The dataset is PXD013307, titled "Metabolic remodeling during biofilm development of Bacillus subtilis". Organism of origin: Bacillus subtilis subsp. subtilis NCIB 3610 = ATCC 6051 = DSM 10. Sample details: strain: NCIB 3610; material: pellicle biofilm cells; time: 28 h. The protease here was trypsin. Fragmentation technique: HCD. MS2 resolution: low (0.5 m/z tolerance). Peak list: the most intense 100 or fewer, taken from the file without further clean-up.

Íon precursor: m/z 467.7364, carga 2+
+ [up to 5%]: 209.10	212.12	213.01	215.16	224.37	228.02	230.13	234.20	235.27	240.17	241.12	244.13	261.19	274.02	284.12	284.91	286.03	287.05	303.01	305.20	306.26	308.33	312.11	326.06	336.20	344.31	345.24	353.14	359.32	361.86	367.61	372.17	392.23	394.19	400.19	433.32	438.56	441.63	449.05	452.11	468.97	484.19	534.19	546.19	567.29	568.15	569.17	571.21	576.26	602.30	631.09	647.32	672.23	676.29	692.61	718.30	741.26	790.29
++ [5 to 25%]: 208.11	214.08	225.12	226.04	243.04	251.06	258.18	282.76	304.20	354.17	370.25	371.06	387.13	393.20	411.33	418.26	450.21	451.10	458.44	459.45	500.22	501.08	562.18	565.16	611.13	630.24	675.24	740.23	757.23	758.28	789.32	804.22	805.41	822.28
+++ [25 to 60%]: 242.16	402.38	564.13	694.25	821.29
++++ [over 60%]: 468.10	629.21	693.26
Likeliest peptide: IQELM(ox)ER
How sure: high
PTMs: oxidation on M5; Precursor mass error: -0.8 ppm; Bond coverage: 5 of 6; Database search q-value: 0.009; Protein's organism: Bacillus subtilis; Observed mass: 933.458 Da; Residues whose order the peaks leave open: E6-R7
Peak annotations: [(304.20, "y2 +ER"), (451.10, "y3 +M(ox)"), (564.13, "y4 +L"), (693.26, "y5 +E"), (821.29, "y6 +Q"), (242.16, "b2 +IQ"), (371.06, "b3 +E"), (484.19, "b4 +L"), (286.03, "y2-H2O"), (546.19, "y4-H2O"), (675.24, "y5-H2O"), (804.22, "y6-NH3"), (225.12, "b2-NH3"), (353.14, "b3-H2O"), (354.17, "b3-NH3"), (214.08, "a2"), (372.17, "b3+i"), (452.11, "y3+i"), (565.16, "y4+i"), (694.25, "y5+i"), (805.41, "y6-NH3+i"), (822.28, "y6+i")]